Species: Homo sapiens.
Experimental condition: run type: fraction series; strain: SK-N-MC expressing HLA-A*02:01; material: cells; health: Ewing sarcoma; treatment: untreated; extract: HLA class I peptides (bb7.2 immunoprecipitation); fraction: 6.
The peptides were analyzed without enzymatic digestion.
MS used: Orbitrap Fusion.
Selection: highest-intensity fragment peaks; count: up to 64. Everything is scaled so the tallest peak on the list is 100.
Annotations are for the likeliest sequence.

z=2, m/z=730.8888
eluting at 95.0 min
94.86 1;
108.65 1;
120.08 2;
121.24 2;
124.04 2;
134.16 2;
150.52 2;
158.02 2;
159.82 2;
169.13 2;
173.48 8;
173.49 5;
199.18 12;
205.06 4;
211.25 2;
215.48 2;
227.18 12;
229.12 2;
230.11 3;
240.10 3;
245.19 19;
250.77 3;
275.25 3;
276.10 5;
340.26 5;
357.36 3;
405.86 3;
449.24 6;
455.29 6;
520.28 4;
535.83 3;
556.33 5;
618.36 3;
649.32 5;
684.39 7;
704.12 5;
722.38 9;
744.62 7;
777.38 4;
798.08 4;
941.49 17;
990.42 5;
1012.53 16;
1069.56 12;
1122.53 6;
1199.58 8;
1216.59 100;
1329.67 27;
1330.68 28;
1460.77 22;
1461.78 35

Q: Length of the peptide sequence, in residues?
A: 13 residues long.

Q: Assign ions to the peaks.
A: 199.18 a2, 205.06 int GM(ox), 227.18 b2, 229.12 int LD, 230.11 int TQ, 245.19 y2, 276.10 int AGM(ox), 340.26 b3, 449.24 y4, 455.29 b4, 520.28 y5, 556.33 b5, 649.32 y6, 684.39 b6, 777.38 y7, 941.49 b8, 1012.53 b9, 1069.56 b10, 1216.59 b11, 1329.67 b12, 1330.68 b12 13C, 1460.77 p, 1461.78 p 13C

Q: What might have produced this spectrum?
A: LLLDTQQEAGM(ox)LL, probability 0.99

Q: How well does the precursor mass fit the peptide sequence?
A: Compared with the calculated m/z (730.8869), the error amounts to +2.6 ppm.

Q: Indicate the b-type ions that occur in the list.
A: b2, b3, b4, b5, b6, b8, b9, b10, b11 and b12.

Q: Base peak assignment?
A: m/z 1216.59 is identified as b11, representing the first 11 residues (LLLDTQQEAGM), charge 1+.

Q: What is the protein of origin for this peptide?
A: Pre-rRNA-processing protein TSR1 homolog (TSR1, Q2NL82), residues 221 to 233.